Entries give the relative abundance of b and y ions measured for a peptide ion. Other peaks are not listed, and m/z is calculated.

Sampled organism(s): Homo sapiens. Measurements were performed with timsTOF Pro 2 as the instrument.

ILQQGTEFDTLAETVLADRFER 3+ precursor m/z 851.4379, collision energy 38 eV
227.175   29 b2; 355.234   86 b3; 483.293   37 b4; 540.314   43 b5
553.801   55 y9 2+; 607.331   23 y4; 641.362   48 b6; 653.841   48 y11 2+
722.358   58 y5; 760.907   57 y13 2+; 770.404   67 b7; 818.420   53 y14 2+
891.955   58 y15 2+; 917.473   45 b8; 956.476   43 y16 2+; 1007.000   57 y17 2+
1035.510   62 y18 2+; 1099.540   77 y19 2+; 1106.595   22 y9; 1163.569   100 y20 2+

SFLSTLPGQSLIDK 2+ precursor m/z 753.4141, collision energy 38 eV
235.108   36 b2; 262.140   27 y2; 348.192   26 b3; 375.224   24 y3
435.224   24 b4; 488.308   29 y4; 536.271   13 b5; 575.340   19 y5
649.356   13 b6; 703.398   18 y6; 760.420   17 y7; 857.473   100 y8
970.557   14 y9; 1071.604   3 y10; 1158.636   24 y11; 1271.721   22 y12

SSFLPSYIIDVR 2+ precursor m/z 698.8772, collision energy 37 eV
274.187   98 y2; 322.140   77 b3; 389.214   51 y3; 435.224   31 b4
502.298   26 y4; 615.382   49 y5; 778.446   49 y6; 782.372   32 b7
865.478   79 y7; 962.531   100 y8; 1075.615   37 y9; 1222.683   21 y10